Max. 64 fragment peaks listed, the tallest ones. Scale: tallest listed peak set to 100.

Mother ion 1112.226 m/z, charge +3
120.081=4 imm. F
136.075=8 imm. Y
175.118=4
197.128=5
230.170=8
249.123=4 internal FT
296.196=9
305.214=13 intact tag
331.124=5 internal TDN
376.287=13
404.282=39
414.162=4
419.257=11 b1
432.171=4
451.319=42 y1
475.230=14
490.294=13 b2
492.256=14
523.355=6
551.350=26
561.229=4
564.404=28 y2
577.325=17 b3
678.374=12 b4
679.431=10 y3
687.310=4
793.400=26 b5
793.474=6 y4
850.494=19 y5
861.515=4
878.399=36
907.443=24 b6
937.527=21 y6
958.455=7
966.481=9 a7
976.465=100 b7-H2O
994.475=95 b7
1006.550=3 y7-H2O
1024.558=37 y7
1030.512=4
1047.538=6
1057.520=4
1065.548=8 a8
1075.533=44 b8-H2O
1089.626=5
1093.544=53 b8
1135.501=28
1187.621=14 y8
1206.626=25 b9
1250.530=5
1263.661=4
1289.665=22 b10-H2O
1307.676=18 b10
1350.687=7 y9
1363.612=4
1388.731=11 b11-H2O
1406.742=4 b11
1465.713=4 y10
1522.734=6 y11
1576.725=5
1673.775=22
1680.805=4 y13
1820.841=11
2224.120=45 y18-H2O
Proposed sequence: [+304.2071]-NASTDNSVITVFTGTGDYYSSGNDLK[+304.2071]
Certainty: very high
Monoisotopic mass: 3333.6498 Da; Share of listed intensity explained: 72%; Bond coverage: 23 of 25; From protein: Enoyl-CoA delta isomerase 3, peroxisomal (Eci3, Q78JN3); Position in protein: 100-125; Organism: Mus musculus; Measured neutral mass: 3333.656 Da

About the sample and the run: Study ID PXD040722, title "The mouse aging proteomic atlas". This sample is of Mus musculus origin. For digestion, trypsin was used. Which instrument? Orbitrap Fusion Lumos.